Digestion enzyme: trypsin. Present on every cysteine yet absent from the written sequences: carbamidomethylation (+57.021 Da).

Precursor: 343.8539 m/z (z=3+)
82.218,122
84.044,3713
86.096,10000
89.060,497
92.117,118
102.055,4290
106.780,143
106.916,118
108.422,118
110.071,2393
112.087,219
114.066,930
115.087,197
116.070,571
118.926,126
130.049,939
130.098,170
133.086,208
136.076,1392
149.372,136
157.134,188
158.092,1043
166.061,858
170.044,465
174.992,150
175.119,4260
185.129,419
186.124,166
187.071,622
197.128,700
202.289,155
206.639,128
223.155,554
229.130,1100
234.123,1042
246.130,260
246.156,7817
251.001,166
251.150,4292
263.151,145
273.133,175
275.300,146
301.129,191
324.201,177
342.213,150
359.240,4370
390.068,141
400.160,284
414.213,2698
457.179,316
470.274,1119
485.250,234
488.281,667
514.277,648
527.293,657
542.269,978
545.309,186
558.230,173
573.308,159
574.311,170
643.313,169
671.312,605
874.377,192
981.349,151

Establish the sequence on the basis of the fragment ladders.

The precursor sits at m/z 343.8539 with charge 3+, so the neutral mass is 1028.540 Da.

y series, reading in from the C-terminus, initial value water plus a proton (19.018):
y1 175.119: +156.101 = R
y2 246.156: +71.037 = A
y3 359.240: +113.084 = L/I
y4 488.281: +129.041 = E
y5 545.309: +57.028 = G
MH+ exceeds the last y ion by 484.24, corresponding to unidentified residues

b series (read from the N-terminus; start 1.007, a proton):
b2 251.150: +250.143 = a gap consistent with H + L/I
b3 414.213: +163.063 = Y
b4 485.250: +71.037 = A
b5 542.269: +57.019 = G
b6 671.312: +129.043 = E
Whole peptide (MH+, less water) minus the last b ion: 340.22 = unidentified residues

Together the steps give {250.143}YAGELAR, with each open stretch written as its mass. Mass does not tell L from I, so L stands for either.

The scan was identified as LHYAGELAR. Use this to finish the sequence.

Gap 250.143 -> LH (250.143)
Peptide mass: 1028.540 Da (calculated).

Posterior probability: 99%
Peak annotations:
imm(E-H2O) 84.044
imm(L/I) 86.096
imm(E) 102.055
imm(H) 110.071
imm(R-NH3) 112.087
imm(Y) 136.076
internal-LA-CO 157.134
y1-NH3 158.092
y1 175.119
internal-LA 185.129
internal-GE 187.071
a2 223.155
y2-NH3 229.130
b4-H2O(2+) 234.123
y2 246.156
b2 251.150
internal-HY-CO 273.133
internal-HY 301.129
y3-NH3 342.213
y3 359.240
b3 414.213
y4-H2O 470.274
b4 485.250
y4 488.281
a5 514.277
y5-H2O 527.293
b5 542.269
y5 545.309
b6 671.312